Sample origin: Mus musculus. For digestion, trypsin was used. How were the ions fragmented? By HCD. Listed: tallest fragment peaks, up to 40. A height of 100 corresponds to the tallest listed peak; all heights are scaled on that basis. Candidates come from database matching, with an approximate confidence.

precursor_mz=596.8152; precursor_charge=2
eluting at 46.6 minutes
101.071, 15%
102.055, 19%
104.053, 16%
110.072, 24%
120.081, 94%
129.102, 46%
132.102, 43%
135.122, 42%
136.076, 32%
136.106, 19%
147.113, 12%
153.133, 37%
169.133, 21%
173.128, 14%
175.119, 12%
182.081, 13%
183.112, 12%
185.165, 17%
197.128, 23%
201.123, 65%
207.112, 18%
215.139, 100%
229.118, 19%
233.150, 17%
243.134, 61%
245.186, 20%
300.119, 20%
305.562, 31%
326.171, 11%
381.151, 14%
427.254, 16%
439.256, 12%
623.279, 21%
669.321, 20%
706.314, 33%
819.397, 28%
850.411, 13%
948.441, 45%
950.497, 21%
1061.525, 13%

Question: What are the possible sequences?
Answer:
1) LEAGDHPVELL [0.99]

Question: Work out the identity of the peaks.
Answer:
- immonium E, 102.055
- immonium H, 110.072
- y1, 132.102
- a2, 215.139
- b2, 243.134
- y2, 245.186
- int(PVE), 326.171
- int(AGDH), 381.151
- int(PVEL), 439.256
- b6, 623.279
- b8, 819.397
- b9, 948.441
- y9, 950.497
- b10, 1061.525

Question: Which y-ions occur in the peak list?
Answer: y1, y2 and y9.

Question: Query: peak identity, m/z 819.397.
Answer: The m/z 819.397 peak is b8, meaning the first 8 residues (LEAGDHPV), charge 1+.